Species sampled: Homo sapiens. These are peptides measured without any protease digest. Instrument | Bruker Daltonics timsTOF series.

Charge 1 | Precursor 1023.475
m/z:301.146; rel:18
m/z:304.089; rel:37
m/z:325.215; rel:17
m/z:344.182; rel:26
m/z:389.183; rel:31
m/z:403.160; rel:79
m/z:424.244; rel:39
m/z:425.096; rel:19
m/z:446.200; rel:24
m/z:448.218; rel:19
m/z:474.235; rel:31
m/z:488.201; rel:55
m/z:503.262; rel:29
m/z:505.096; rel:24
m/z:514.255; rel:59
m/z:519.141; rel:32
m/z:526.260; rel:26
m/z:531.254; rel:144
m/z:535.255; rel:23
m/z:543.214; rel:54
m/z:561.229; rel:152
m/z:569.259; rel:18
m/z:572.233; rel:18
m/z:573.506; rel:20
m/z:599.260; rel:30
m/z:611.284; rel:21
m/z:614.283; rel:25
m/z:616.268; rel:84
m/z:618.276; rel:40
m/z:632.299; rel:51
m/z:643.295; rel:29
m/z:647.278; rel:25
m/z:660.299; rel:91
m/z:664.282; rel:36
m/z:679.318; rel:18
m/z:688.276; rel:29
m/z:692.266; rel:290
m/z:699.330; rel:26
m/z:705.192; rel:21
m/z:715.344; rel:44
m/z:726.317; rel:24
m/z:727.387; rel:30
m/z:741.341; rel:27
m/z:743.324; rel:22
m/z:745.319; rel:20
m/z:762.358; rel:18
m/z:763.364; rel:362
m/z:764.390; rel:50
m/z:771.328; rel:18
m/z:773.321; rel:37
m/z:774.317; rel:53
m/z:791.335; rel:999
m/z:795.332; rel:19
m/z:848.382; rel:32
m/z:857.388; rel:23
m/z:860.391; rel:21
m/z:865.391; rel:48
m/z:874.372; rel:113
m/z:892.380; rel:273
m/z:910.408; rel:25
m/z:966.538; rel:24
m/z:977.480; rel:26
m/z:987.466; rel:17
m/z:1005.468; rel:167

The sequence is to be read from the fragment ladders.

Since the precursor at m/z 1023.475 has charge 1+, its neutral mass is 1022.468 Da.

b series (read from the N-terminus; start 1.007, a proton):
b 389.183: +388.176 = a gap, left open
b 446.200: +57.017 = G
b 561.229: +115.029 = D
b 692.266: +131.037 = M
b 791.335: +99.069 = V
b 892.380: +101.045 = T
From: last b ion; to: whole peptide (MH+ - H2O); difference: 113.08 = L/I

Partial sequence: [388.176]GDMVTL. L stands for leucine or isoleucine, which have the same mass.

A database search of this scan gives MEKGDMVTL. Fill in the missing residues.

MEK weighs 388.178, for the gap of 388.176.
Peptide mass: 1022.478 Da (calculated).

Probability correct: 99%
Peak assignments: 301.146 int(KGD), 304.089 int(GDM), 389.183 b3, 403.160 int(GDMV), 446.200 b4, 543.214 b5-H2O, 561.229 b5, 664.282 a6, 692.266 b6, 773.321 b7-H2O, 774.317 b7-NH3, 791.335 b7, 874.372 b8-H2O, 892.380 b8, 1005.468 p-H2O